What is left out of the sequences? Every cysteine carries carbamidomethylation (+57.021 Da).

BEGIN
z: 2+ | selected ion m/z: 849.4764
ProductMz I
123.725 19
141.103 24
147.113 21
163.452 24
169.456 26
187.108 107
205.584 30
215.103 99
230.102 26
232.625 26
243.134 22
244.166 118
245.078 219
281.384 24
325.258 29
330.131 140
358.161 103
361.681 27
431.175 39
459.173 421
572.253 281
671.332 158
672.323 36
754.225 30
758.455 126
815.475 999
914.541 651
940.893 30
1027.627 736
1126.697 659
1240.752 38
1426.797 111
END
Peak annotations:
mz,ion
147.113,y1
187.108,a2
215.103,b2
243.134,EI internal
244.166,y2
245.078,DE internal
330.131,b3
358.161,DEI internal
431.175,a4
459.173,b4
572.253,b5
671.332,b6
758.455,y7
815.475,y8
914.541,y9
1027.627,y10
1126.697,y11
Best hit: DVDEIVLVGGSTRIPK - confident, 99%
Precursor mass error: +1.4 ppm; Intensity explained: 91%; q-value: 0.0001; Precursor neutral mass: 1696.938 Da; Order taken from the database: D1-V2, G10-I14

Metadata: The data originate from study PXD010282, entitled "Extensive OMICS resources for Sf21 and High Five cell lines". The study's record names Spodoptera frugiperda and Trichoplusia ni. Recorded for this sample: strain: High Five; material: cells; extract: tryptic peptides, high pH reversed-phase prefractionated; method: MaxQuant Andromeda peak list, HCD FTMS. The digesting enzyme was trypsin. Multiply charged fragments may be listed at their singly charged m/z, since the data were charge-deconvoluted.